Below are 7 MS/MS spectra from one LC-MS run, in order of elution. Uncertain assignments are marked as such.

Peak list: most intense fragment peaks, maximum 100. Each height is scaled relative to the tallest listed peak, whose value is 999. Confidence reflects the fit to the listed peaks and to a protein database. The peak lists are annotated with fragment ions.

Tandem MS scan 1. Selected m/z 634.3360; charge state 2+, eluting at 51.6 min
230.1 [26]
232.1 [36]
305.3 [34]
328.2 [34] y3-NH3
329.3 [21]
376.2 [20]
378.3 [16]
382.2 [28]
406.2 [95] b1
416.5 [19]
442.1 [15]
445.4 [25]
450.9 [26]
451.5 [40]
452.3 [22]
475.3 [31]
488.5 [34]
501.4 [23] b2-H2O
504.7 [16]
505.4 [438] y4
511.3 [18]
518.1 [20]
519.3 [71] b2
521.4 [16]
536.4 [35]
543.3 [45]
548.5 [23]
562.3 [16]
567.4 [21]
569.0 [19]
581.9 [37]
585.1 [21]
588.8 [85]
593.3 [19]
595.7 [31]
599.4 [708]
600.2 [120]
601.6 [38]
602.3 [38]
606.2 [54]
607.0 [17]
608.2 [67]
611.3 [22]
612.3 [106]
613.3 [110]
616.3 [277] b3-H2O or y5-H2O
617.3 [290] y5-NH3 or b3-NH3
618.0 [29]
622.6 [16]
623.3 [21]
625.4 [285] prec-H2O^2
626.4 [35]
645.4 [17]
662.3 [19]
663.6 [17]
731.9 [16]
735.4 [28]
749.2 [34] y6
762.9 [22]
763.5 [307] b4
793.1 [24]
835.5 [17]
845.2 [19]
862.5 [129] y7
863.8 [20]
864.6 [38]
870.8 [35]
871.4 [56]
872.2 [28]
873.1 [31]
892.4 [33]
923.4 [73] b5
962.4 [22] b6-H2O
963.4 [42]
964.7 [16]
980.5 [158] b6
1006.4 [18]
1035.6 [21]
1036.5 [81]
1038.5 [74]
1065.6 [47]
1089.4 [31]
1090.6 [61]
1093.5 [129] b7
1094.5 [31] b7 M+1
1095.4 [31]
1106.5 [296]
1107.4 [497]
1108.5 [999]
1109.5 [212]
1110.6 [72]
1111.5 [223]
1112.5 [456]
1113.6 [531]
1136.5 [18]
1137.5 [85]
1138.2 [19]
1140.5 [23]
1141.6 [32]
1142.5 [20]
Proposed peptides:
- (tmtpro)-TLDEC(cam)GLR	secure
Precursor mass error: +0.9 ppm | Order taken from the database: D3-E4

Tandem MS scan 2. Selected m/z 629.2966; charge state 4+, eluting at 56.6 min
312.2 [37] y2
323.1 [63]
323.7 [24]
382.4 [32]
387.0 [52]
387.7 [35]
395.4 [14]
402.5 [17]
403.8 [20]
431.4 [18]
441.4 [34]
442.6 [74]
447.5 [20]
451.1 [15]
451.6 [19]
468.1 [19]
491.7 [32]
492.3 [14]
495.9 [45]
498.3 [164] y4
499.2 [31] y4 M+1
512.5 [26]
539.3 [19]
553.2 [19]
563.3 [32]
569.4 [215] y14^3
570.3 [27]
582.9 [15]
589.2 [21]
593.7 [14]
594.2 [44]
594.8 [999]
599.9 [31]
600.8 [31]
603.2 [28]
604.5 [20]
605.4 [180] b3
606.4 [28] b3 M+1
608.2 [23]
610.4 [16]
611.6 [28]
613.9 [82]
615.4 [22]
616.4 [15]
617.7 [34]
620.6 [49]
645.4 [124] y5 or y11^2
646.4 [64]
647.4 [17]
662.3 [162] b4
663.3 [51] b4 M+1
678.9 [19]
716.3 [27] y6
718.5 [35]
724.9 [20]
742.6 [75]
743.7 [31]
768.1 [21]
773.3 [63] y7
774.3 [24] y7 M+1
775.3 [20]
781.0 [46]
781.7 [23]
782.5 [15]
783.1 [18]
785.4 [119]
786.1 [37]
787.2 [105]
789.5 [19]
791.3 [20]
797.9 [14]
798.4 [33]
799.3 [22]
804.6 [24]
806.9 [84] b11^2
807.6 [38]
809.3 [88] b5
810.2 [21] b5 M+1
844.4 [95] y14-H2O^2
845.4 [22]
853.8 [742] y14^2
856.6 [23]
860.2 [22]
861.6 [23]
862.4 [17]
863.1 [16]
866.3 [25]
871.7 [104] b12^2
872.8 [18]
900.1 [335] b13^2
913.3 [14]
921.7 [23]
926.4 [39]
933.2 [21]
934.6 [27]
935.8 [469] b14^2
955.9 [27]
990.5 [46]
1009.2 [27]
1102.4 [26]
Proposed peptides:
- (tmtpro)-NAN(deam)GFPYREEEEGAFGEHR	favoured
- (tmtpro)-N(deam)ANGFPYREEEEGAFGEHR	outside chance

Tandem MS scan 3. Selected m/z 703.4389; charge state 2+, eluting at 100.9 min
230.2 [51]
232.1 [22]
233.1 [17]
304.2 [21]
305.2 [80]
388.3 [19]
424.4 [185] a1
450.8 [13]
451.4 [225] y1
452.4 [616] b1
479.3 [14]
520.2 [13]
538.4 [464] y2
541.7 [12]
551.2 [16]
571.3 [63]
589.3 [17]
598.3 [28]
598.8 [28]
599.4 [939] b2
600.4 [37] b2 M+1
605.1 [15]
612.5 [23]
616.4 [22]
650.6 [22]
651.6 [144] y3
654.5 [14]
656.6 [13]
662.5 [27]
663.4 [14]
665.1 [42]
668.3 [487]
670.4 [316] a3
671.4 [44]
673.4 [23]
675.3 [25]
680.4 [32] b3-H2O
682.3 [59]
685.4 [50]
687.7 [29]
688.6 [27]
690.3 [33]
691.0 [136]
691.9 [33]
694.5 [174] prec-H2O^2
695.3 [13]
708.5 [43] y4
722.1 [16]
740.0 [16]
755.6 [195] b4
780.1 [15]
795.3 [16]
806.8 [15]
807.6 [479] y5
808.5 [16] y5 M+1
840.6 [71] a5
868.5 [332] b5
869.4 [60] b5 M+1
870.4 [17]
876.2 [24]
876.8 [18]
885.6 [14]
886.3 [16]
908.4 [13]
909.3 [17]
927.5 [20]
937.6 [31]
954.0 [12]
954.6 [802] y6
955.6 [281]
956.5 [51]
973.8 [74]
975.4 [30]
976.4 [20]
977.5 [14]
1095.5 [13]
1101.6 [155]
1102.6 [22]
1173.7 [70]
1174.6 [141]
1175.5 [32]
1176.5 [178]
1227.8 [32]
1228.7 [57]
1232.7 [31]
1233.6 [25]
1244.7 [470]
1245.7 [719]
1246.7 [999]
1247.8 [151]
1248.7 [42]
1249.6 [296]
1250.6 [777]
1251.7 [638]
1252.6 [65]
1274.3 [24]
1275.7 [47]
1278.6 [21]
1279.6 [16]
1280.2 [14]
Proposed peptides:
- (tmtpro)-FFVGLSK(tmtpro)	secure
Precursor mass error: +0.4 ppm | Order taken from the database: none

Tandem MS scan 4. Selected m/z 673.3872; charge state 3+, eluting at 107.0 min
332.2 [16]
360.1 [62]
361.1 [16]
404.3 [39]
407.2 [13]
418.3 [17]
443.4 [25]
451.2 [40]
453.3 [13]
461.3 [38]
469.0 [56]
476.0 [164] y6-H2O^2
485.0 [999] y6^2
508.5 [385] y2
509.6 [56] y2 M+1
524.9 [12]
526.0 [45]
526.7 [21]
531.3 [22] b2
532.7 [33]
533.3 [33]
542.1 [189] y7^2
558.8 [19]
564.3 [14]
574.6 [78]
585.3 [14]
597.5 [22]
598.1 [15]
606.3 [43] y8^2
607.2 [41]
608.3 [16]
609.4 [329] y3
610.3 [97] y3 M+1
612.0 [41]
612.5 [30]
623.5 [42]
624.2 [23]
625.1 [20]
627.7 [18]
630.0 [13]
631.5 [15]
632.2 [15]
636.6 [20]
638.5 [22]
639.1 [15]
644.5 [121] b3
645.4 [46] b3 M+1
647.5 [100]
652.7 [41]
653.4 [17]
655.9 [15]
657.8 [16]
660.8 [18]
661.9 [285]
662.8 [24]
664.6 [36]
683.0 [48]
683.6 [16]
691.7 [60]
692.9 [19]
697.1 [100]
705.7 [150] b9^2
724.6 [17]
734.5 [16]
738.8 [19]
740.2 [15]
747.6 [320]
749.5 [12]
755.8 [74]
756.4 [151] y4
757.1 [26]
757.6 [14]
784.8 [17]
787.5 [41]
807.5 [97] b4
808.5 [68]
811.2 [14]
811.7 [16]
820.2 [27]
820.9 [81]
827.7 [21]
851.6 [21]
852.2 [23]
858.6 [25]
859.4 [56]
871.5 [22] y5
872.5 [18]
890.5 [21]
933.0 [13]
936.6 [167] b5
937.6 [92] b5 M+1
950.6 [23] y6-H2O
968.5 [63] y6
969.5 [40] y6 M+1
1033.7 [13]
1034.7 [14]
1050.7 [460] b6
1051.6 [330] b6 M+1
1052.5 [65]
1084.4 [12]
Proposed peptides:
- (tmtpro)-IILYENPN(deam)FTGK(tmtpro)	probable
Precursor mass error: +0.8 ppm | Order taken from the database: I1-I2, G11-K12

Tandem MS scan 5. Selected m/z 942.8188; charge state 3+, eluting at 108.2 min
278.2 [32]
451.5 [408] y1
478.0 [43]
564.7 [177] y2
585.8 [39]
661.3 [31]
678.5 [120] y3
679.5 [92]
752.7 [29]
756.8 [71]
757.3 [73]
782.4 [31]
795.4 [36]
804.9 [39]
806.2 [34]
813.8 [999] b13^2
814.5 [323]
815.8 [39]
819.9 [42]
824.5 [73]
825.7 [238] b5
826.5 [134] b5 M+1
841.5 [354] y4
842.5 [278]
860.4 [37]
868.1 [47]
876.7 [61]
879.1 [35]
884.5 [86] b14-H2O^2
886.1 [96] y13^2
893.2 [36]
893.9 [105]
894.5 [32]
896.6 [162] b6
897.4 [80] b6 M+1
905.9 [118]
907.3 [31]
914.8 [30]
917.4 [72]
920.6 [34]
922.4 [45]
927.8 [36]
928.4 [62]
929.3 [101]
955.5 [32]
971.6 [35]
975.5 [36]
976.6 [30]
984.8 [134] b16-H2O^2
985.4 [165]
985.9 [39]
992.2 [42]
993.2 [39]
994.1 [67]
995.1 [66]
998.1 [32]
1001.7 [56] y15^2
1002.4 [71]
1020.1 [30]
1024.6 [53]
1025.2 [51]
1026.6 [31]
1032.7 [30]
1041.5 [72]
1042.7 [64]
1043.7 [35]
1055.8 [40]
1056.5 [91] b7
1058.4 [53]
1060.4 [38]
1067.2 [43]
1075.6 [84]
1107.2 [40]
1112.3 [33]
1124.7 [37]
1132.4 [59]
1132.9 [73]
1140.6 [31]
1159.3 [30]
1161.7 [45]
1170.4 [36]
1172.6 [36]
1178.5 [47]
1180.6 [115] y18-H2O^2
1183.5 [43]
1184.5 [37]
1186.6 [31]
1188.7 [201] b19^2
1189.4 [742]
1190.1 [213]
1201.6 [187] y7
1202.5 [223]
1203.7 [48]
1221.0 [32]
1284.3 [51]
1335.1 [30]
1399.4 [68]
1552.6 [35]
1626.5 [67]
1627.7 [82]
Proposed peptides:
- (tmtpro)-SGNYVAC(cam)GGLDNIC(cam)SIYNLK(tmtpro)	secure
Precursor mass error: +0.3 ppm | Order taken from the database: S1-V5, G8-I13, C14-I16

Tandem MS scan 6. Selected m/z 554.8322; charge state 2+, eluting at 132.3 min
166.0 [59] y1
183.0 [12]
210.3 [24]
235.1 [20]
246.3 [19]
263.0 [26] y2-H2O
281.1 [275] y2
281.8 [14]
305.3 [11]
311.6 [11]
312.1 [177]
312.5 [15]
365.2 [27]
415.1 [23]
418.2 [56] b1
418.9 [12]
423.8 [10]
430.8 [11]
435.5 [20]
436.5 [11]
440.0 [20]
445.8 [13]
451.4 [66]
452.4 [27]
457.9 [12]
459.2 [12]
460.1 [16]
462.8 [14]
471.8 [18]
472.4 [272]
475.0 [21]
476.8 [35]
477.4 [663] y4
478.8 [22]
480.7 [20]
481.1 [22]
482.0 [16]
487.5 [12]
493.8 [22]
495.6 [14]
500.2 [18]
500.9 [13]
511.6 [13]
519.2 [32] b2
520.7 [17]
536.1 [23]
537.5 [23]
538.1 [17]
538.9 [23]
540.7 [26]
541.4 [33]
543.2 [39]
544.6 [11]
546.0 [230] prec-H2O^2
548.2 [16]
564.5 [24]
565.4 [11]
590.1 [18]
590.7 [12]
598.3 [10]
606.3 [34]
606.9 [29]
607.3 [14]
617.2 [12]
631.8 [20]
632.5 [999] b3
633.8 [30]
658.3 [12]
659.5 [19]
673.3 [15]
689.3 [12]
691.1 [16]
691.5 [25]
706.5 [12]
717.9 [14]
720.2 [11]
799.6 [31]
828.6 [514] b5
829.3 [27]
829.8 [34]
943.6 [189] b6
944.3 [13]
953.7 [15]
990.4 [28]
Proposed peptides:
- (tmtpro)-ITLPVDF	secure
Precursor mass error: -0.2 ppm | Order taken from the database: P4-V5

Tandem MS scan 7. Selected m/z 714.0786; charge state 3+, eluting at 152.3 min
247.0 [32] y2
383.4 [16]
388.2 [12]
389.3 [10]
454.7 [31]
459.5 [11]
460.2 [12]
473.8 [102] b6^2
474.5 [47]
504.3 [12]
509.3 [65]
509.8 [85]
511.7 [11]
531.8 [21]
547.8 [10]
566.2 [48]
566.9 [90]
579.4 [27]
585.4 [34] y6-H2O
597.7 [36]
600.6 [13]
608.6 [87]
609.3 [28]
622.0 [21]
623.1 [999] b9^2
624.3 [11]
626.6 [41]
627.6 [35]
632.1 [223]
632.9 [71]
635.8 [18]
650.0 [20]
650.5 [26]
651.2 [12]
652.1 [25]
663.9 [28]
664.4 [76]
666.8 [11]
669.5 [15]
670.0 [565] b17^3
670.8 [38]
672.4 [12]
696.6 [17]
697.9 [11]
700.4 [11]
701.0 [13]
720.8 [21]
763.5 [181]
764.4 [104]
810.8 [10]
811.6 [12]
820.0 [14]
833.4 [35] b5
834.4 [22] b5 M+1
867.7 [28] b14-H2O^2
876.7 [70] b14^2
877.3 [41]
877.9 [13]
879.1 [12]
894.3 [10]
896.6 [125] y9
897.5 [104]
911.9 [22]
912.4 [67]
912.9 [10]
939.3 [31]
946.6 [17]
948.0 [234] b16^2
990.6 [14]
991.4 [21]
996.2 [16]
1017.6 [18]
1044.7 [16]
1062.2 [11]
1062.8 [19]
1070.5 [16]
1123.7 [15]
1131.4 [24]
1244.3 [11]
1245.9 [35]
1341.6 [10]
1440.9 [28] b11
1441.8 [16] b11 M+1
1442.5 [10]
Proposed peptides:
- (tmtpro)-SVINDIANLPVPTIAAID	probable
Precursor mass error: +1.3 ppm | Order taken from the database: S1-D5, A7-L9, P10-V11, P12-I14

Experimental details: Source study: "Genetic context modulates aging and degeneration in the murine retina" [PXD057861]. The analysed material came from Mus musculus. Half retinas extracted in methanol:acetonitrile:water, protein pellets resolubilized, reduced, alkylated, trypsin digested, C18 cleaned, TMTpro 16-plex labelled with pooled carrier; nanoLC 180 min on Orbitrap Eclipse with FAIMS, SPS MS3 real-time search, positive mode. Recorded for this sample: material: retina; mixed conditions: nine mouse strains at 4, 12 and 18 months, both sexes, plus pooled carrier channel. Digestion was done with trypsin. Data were collected with CID fragmentation on Orbitrap Eclipse. MS2 resolution: low (0.5 m/z tolerance).